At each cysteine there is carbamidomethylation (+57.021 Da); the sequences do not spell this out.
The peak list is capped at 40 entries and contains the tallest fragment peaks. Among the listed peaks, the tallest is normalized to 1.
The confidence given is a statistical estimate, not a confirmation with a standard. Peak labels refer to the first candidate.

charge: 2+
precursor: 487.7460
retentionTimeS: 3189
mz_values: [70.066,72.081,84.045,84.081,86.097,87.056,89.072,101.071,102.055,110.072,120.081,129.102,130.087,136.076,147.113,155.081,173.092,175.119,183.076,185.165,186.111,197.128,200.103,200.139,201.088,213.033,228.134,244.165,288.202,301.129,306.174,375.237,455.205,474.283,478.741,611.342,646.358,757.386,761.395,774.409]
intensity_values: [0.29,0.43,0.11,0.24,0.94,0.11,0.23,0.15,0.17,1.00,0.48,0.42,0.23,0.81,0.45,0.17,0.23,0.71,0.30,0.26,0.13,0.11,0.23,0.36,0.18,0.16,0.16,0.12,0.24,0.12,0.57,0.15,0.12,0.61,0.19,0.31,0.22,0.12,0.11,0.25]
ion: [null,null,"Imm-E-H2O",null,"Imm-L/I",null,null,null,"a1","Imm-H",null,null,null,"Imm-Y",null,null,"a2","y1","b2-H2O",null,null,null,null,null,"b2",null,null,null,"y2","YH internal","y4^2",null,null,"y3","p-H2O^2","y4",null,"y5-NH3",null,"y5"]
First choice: EAYHWLR, probability 98%
Modifications: none | Chemical formula: C46H63N13O11 | Monoisotopic mass: 973.4770 Da | Mass error: +0.5 ppm | Share of listed intensity explained: 56% | Cleavages seen: 5 of 6 | Protein's organism: Caenorhabditis elegans | Precursor neutral mass: 973.477 Da | Residues the ladder does not order: E1-A2

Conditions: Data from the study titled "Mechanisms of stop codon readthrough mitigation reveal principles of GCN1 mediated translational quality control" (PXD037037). Species listed for the study: Caenorhabditis elegans and Homo sapiens. The proteins were cleaved with trypsin. Mass spectrometer Q Exactive HF, fragmentation HCD.